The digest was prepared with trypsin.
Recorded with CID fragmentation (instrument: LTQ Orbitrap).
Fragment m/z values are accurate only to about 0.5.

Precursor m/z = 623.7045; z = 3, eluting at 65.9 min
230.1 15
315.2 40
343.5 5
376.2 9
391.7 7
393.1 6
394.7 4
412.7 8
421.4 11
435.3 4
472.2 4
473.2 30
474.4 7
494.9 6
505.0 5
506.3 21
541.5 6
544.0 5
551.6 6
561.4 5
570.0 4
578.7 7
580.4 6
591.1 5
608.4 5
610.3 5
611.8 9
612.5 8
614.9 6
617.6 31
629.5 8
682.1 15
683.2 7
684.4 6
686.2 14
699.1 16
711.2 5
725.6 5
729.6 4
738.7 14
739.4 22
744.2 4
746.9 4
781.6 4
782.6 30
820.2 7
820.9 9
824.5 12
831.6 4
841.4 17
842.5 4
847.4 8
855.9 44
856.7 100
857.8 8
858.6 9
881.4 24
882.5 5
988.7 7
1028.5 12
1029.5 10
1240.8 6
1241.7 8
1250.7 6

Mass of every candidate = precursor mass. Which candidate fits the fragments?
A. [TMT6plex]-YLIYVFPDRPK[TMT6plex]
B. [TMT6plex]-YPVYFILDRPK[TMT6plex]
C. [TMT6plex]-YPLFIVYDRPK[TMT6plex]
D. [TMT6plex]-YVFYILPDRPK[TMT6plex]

Candidate A, [TMT6plex]-YLIYVFPDRPK[TMT6plex]. Matched ions (b and y): 21 for A, 11 for B, 10 for C and 13 for D.

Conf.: 0.99
Marked peaks: 376.2 = y1, 473.2 = y2, 629.5 = y3, 315.2 = y3^2, 744.2 = y4, 841.4 = y5, 421.4 = y5^2, 494.9 = y6^2, 1250.7 = y8, 682.1 = y9^2, 739.4 = y10^2, 393.1 = b1, 506.3 = b2, 881.4 = b5, 1028.5 = b6, 699.1 = b9^2, 611.8 = b8-18^2, 617.6 = precursor-18^3, 474.4 = y2 M+1, 842.5 = y5 M+1, 882.5 = b5 M+1